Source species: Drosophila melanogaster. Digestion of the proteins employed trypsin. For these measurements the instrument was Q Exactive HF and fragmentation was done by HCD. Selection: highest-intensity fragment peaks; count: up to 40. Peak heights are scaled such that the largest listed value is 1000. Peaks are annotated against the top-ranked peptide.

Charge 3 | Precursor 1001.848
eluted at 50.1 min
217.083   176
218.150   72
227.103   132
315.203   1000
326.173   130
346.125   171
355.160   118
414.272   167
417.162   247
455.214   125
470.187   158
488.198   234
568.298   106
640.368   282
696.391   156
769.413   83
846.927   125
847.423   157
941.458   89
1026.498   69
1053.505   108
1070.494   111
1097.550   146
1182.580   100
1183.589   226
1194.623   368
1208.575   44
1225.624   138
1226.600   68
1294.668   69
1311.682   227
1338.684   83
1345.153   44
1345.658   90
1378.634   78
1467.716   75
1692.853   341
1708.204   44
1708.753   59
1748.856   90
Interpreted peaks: 218.150: y2+ +AK | 315.203: y3+ +P | 414.272: y4+ +V | 640.368: y6+ +PE | 769.413: y7+ +E | 1026.498: y9+ +QE | 1097.550: y10+ +A | 1225.624: y11+ +Q | 1338.684: y12+ +I | 1467.716: y13+ +E | 1692.853: y15+ +PQ | 846.927: y15++ | 1194.623: y21++ | 217.083: b2+ +SE | 346.125: b3+ +E | 417.162: b4+ +A | 488.198: b5+ +A | 941.458: b9+ | 1070.494: b10+ +E | 1183.589: b11+ +L | 1311.682: b12+ +K | 1182.580: b21++ | 1345.153: b24++ +PEV | 1208.575: y11-NH3+ | 470.187: b5-H2O+ | 1294.668: b12-NH3+ | 227.103: internal PE | 326.173: internal PEV | 355.160: internal PQE | 455.214: internal PEVE | 568.298: internal PEVEL | 696.391: internal PEVELK | 847.423: y15++ M+1 | 1345.658: b24++ M+1
Proposed sequence: SEEAAKPEVELKPQEIQAQEEPEVPAK 99%
Modified residues: none; Theoretical neutral mass: 3002.5084 Da; Matched intensity: 93%; Source protein: LP10131p (Dmel\CG12009, Q9VZR6); Species: Drosophila melanogaster; Precursor neutral mass: 3002.522 Da